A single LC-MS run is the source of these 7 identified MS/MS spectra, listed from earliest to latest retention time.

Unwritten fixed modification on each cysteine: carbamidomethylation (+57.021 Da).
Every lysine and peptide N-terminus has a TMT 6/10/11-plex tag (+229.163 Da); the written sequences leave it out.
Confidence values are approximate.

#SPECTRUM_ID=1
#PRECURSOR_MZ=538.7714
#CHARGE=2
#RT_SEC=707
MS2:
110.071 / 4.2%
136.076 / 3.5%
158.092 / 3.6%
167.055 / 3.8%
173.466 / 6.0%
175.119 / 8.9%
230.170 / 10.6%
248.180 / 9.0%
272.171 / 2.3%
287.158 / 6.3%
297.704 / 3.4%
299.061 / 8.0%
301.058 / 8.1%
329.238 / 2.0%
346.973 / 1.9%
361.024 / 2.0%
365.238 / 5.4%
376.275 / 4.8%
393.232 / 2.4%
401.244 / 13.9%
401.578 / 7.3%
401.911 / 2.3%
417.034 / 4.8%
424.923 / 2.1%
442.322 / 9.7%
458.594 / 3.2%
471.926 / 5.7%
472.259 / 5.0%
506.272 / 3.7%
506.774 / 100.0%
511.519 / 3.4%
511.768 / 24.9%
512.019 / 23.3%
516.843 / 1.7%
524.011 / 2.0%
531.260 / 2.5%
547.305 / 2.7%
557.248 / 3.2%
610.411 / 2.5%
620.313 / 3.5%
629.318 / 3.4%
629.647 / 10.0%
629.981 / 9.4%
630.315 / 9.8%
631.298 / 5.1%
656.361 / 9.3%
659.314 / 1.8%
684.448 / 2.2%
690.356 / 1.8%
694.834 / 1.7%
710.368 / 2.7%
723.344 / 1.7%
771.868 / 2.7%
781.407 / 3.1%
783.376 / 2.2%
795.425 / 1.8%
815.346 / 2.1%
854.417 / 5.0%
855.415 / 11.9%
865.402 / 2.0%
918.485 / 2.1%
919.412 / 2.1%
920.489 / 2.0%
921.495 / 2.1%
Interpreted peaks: 506.77 = prec-64^2+, 230.17 = cleaved tag, 175.12 = y1, 365.24 = a1, 158.09 = y1-17, 620.31 = y6-64, 136.08 = imm. Y, 781.41 = b5-64, 547.31 = b3-64, 710.37 = b4-64, 393.23 = b1
Interpretation: YAM(ox)YAGR
Estimated confidence: 90%
Not ruled out: none in contention
Modifications: oxidation on M3 | Molecular formula: C45[13C]4H74N11[15N]O13S | Calculated monoisotopic mass: 1075.5324 Da | Share of listed intensity explained: 35% | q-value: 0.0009 | Order not fixed by the main ion series: A2-G6

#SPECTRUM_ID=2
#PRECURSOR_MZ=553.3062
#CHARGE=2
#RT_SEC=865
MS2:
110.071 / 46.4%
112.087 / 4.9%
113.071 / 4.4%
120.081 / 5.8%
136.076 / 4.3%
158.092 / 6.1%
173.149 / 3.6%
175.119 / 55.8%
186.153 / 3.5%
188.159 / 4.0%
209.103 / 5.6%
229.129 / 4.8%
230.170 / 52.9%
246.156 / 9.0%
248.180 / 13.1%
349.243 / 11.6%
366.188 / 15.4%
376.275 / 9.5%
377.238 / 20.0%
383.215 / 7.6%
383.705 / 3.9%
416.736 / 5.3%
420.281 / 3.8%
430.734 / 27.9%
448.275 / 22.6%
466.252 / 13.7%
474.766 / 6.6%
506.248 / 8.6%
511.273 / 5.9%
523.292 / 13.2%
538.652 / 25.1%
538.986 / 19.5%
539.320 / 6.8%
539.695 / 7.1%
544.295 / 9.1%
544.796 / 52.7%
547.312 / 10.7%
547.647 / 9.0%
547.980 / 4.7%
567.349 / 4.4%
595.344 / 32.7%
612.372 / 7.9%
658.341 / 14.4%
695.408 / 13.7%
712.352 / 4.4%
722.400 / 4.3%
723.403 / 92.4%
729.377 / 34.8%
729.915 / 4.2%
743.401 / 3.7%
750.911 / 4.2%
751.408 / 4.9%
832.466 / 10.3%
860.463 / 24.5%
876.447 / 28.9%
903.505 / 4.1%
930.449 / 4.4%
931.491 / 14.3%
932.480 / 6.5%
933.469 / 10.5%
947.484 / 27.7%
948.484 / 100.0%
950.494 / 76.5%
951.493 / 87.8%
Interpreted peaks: 723.40 = b4, 175.12 = y1, 230.17 = cleaved tag, 544.80 = prec-17^2+, 110.07 = imm. H, 729.38 = y6, 595.34 = b3, 430.73 = b5^2+, 860.46 = b5, 448.28 = b2, 377.24 = b1, 366.19 = y3-17, 658.34 = y5, 931.49 = b6, 466.25 = b6^2+, 695.41 = a4, 349.24 = a1, 832.47 = a5, 246.16 = y2, 383.22 = y3, 158.09 = y1-17, 511.27 = y4, 120.08 = imm. F, 209.10 = internal HA, 112.09 = imm. R-17, 229.13 = y2-17, 567.35 = a3, 712.35 = y6-17, 903.51 = a6, 420.28 = a2
Interpretation: FAFQHAR
Estimated confidence: 99%
Not ruled out: none in contention
Modifications: only the fixed ones | Molecular formula: C49[13C]4H77N14[15N]O11 | Calculated monoisotopic mass: 1104.6032 Da | Share of listed intensity explained: 53% | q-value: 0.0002 | Order not fixed by the main ion series: none

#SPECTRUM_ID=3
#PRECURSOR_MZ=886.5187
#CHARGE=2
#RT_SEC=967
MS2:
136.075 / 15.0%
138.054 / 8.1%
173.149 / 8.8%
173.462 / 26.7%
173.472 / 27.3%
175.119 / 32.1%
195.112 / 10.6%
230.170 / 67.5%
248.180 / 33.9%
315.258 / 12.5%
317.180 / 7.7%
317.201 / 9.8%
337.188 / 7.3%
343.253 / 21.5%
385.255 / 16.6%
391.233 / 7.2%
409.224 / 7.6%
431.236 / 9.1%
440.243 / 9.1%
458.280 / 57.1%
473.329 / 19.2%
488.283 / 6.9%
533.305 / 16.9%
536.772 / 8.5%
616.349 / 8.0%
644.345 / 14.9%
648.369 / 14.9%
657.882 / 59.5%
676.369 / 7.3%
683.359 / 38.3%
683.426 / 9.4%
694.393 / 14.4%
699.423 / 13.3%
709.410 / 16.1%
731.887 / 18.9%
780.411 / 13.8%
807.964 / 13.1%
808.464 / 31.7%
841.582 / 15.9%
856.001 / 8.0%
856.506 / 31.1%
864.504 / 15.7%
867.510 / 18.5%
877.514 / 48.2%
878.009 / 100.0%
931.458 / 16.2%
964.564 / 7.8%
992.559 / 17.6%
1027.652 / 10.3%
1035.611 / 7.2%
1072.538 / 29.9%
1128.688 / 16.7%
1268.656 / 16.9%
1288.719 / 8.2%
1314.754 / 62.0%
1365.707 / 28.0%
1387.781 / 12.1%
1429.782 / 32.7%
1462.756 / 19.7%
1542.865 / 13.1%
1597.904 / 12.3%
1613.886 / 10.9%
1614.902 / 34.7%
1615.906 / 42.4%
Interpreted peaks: 878.01 = prec-17^2+, 230.17 = cleaved tag, 1314.75 = y10, 657.88 = y10^2+, 458.28 = b2, 877.51 = prec-18^2+, 1429.78 = y11, 175.12 = y1, 343.25 = b1, 1128.69 = y8, 385.26 = y3, 931.46 = b7, 841.58 = y5, 644.35 = b4, 694.39 = b9^2+, 315.26 = a1, 1597.90 = b11, 1387.78 = b9, 1027.65 = y7, 683.43 = internal EKVP, 1288.72 = b8, 616.35 = a4
Interpretation: IDGETGEKVPLR
Estimated confidence: 99%
Not ruled out: none in contention
Modifications: only the fixed ones | Molecular formula: C72[13C]8H136N18[15N]2O24 | Calculated monoisotopic mass: 1771.0245 Da | Share of listed intensity explained: 48% | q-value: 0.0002 | Order not fixed by the main ion series: G3-E4, G6-E7, P10-L11

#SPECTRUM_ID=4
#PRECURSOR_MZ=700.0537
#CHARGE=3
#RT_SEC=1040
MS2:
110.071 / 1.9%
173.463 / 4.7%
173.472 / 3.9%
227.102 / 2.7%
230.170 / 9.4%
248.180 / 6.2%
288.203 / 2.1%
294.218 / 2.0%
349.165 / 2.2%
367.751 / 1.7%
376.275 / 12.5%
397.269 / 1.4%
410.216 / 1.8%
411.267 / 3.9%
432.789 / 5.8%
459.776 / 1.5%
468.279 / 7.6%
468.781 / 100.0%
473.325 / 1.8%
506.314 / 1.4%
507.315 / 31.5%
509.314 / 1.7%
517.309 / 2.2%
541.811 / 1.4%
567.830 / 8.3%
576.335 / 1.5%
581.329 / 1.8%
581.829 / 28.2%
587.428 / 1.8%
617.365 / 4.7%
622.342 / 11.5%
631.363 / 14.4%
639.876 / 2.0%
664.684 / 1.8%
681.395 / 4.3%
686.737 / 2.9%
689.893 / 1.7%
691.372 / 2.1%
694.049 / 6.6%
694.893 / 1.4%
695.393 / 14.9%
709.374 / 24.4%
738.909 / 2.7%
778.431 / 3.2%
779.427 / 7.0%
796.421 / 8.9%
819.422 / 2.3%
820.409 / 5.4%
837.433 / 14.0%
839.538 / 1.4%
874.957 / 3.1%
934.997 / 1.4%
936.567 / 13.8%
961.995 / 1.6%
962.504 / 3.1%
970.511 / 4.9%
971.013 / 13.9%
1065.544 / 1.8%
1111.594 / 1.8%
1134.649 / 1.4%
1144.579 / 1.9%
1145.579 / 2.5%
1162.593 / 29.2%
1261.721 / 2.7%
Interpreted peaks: 468.78 = b4^2+, 507.32 = y2, 1162.59 = y8, 581.83 = b6^2+, 709.37 = y4, 695.39 = b8^2+, 631.36 = b7^2+, 837.43 = y5, 376.28 = y1, 622.34 = y3, 230.17 = cleaved tag, 796.42 = b10^2+, 694.05 = prec-18^3+, 820.41 = y5-17, 411.27 = b3^2+, 738.91 = b9^2+, 1261.72 = b7, 227.10 = internal PE, 1145.58 = y8-17, 819.42 = y5-18, 517.31 = b5^2+, 294.22 = b1^2+, 1144.58 = y8-18, 1065.54 = y7, 410.22 = y5-18^2+, 587.43 = b1, 367.75 = b2^2+, 459.78 = b4-18^2+
Interpretation: KFSDPEVQSDMK
Estimated confidence: 99%
Not ruled out: none in contention
Modifications: only the fixed ones | Molecular formula: C84[13C]12H155N18[15N]3O28S | Calculated monoisotopic mass: 2097.1385 Da | Share of listed intensity explained: 72% | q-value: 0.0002 | Order not fixed by the main ion series: none

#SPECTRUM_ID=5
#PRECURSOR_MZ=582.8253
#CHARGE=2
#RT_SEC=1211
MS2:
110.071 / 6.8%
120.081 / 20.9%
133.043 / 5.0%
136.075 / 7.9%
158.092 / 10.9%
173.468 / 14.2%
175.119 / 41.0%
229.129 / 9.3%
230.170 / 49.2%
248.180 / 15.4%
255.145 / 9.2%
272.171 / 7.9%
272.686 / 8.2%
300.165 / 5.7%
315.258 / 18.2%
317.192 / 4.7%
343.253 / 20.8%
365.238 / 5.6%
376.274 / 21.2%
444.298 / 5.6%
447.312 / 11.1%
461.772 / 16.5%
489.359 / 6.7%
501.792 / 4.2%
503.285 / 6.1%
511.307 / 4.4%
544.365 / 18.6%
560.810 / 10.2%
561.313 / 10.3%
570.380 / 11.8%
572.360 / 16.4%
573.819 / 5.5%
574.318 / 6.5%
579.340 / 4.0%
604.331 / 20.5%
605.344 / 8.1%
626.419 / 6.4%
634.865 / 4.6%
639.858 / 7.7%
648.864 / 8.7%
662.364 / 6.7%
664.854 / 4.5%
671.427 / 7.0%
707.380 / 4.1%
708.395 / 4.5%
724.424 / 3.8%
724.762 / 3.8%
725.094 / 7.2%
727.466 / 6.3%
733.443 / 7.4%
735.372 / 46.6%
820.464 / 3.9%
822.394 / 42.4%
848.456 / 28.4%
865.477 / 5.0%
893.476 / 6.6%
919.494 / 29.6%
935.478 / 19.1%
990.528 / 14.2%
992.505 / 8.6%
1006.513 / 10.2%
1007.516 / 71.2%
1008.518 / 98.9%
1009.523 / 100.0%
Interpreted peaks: 230.17 = cleaved tag, 735.37 = b4, 822.39 = y7, 175.12 = y1, 919.49 = b6, 848.46 = b5, 343.25 = b1, 604.33 = b3, 315.26 = a1, 990.53 = b7, 158.09 = y1-17, 561.31 = y5, 229.13 = y2-17, 662.36 = y6, 574.32 = prec-18^2+ iso1, 503.29 = b2, 300.17 = y3-17, 573.82 = prec-18^2+, 133.04 = imm. C(cam), 317.19 = y3, 707.38 = a4, 820.46 = a5
Interpretation: ICTMIAAR
Estimated confidence: 99%
Not ruled out: none in contention
Modifications: only the fixed ones | Molecular formula: C46[13C]4H90N13[15N]O13S2 | Calculated monoisotopic mass: 1163.6358 Da | Share of listed intensity explained: 38% | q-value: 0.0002 | Order not fixed by the main ion series: none

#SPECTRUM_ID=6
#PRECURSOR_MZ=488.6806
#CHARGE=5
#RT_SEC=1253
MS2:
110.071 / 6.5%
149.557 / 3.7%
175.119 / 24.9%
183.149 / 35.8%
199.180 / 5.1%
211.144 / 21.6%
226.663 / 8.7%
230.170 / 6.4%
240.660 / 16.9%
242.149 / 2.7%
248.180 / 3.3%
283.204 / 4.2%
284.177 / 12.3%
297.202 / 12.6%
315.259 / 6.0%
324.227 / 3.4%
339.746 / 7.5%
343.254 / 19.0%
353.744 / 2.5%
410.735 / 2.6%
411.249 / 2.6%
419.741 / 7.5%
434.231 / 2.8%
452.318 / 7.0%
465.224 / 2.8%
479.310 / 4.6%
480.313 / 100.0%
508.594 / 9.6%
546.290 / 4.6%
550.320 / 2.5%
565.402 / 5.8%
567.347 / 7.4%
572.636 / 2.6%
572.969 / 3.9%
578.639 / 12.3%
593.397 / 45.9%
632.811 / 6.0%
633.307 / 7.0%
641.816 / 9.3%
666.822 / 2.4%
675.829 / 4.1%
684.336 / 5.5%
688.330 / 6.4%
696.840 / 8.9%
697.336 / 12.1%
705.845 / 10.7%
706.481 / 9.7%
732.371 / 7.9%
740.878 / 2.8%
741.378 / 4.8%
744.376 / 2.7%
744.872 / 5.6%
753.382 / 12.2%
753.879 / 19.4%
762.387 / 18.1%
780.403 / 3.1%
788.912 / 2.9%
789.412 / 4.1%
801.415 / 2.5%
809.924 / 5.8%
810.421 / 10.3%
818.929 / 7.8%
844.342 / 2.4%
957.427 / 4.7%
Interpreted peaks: 480.31 = b2, 593.40 = b3, 183.15 = internal IP-28, 175.12 = y1, 211.14 = internal IP, 753.88 = y12-17^2+, 343.25 = b1, 762.39 = y12^2+, 240.66 = b2^2+, 297.20 = b3^2+, 284.18 = y4^2+, 578.64 = y14^3+, 753.38 = y12-18^2+, 697.34 = y11-17^2+, 705.85 = y11^2+, 810.42 = y13-17^2+, 706.48 = b4, 508.59 = y12^3+, 641.82 = y10^2+, 696.84 = y11-18^2+, 818.93 = y13^2+, 419.74 = y6^2+, 567.35 = y4, 452.32 = a2, 633.31 = y10-17^2+, 110.07 = imm. H, 230.17 = cleaved tag, 315.26 = a1, 632.81 = y10-18^2+, 809.92 = y13-18^2+, 565.40 = a3, 546.29 = y13^3+, 324.23 = internal LIP, 242.15 = internal LQ, 410.74 = y6-18^2+, 550.32 = y4-17, 353.74 = b4^2+
Interpretation: IHLIPLLQAEEDRDHVRR
Estimated confidence: 99%
Not ruled out: none in contention
Modifications: only the fixed ones | Molecular formula: C104[13C]4H180N33[15N]O30 | Calculated monoisotopic mass: 2438.3709 Da | Share of listed intensity explained: 82% | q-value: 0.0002 | Order not fixed by the main ion series: A9-D12, R13-D14, H15-R17

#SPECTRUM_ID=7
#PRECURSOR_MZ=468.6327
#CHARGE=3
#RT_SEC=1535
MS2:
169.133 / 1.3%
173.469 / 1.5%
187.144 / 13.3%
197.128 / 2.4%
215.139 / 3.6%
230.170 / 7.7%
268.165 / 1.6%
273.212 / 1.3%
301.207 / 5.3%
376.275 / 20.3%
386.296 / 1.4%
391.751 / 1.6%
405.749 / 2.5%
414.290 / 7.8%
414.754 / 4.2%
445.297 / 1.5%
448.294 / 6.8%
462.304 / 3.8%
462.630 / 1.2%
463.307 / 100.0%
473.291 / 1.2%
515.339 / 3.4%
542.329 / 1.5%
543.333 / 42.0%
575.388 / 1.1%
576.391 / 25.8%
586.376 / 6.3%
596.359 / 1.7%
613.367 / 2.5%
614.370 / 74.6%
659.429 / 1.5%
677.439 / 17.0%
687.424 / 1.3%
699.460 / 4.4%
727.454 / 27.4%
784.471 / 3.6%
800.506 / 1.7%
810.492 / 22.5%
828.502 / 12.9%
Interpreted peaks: 463.31 = y2, 614.37 = b4, 543.33 = b3, 727.45 = b5, 576.39 = y3, 810.49 = b6-18, 376.28 = y1, 677.44 = y4, 187.14 = internal LT-28, 828.50 = b6, 414.29 = b2, 230.17 = cleaved tag, 586.38 = a4, 301.21 = b1, 699.46 = a5, 215.14 = internal LT, 515.34 = a3, 197.13 = internal LT-18, 596.36 = b4-18, 800.51 = a6, 445.30 = y2-18, 659.43 = y4-18, 386.30 = a2, 273.21 = a1, 462.63 = prec-18^3+
Interpretation: ALEALTISK
Estimated confidence: 99%
Not ruled out: none in contention
Modifications: only the fixed ones | Molecular formula: C58[13C]8H116N12[15N]2O18 | Calculated monoisotopic mass: 1402.8801 Da | Share of listed intensity explained: 92% | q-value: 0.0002 | Order not fixed by the main ion series: none

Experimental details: The origin of the sample is Thermochaetoides thermophila. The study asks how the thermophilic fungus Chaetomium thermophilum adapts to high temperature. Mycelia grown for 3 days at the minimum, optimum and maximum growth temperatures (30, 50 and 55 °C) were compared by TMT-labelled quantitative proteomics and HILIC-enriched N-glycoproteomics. Conditions of this sample: strain: CGMCC 3.17990; material: mycelium; medium: CCM medium; time: 3 days growth; temperature: 30, 50 and 55 °C mixed in one TMT set; fraction: 15. Protease for the digest: trypsin. Spectra were recorded on Q Exactive Plus using HCD fragmentation.